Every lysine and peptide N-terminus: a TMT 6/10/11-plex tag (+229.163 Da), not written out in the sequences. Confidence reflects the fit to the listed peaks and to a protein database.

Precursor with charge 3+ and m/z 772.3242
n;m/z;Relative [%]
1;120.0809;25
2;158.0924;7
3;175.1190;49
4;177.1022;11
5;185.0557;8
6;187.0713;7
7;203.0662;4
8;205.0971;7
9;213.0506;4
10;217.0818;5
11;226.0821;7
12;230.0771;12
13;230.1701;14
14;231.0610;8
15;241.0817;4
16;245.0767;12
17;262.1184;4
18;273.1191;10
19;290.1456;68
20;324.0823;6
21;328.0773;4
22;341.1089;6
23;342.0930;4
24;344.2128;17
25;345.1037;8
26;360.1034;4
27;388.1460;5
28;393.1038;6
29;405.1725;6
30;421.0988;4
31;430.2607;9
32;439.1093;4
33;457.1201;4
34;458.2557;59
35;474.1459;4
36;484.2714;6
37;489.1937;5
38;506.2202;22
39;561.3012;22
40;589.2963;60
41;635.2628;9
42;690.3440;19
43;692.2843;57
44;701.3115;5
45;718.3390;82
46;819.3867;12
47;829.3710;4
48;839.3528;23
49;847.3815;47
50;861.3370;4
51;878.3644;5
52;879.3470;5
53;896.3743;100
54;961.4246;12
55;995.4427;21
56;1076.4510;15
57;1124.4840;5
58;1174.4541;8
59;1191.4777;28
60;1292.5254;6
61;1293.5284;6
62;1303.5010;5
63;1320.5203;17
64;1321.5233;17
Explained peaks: y8 at 896.3743; b4 at 718.3390; y2 at 290.1456; b3 at 589.2963; b2 at 458.2557; y6 at 692.2843; y1 at 175.1190; b5 at 847.3815; b8 at 1191.4777; imm. F at 120.0809; y7 at 839.3528; y4 at 506.2202; a3 at 561.3012; y9 at 995.4427; a4 at 690.3440; b9 13C at 1321.5233; b1 at 344.2128; b9 at 1320.5203; b7 at 1076.4510; cleaved tag at 230.1701; internal DE at 245.0767; a5 at 819.3867; b6 at 961.4246; internal ND at 230.0771; internal GF-CO at 177.1022; y2-NH3 at 273.1191; a2 at 430.2607; y5 at 635.2628; b8-NH3 at 1174.4541; internal DD at 231.0610; internal NDD at 345.1037; internal GF at 205.0971; y1-NH3 at 158.0924; internal GE at 187.0713; y3 at 405.1725; a9 13C at 1293.5284; a9 at 1292.5254; y4-NH3 at 489.1937; y10 at 1124.4840; y8-NH3 at 879.3470; y3-NH3 at 388.1460; internal TD at 217.0818; b4-NH3 at 701.3115; y8-H2O at 878.3644; b9-NH3 at 1303.5010; internal ENDD at 474.1459; internal GFG at 262.1184; internal DDE-H2O at 342.0930; b5-H2O at 829.3710; internal DDE at 360.1034; internal DD-CO at 203.0662
Best candidate: NNMEENDDEVGFGETDDR - 0.99
Molecular formula: C89[13C]4H140N25[15N]O41S | Backbone bonds with an ion: 17 of 17 | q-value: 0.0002 | Protein: Calpain-B (CalpB, Q9VT65) | Organism: Drosophila melanogaster | Residues whose order the peaks leave open: none

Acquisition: Sample: Drosophila melanogaster. Proteolysis was carried out with trypsin. Recorded with HCD fragmentation (instrument: Orbitrap Fusion).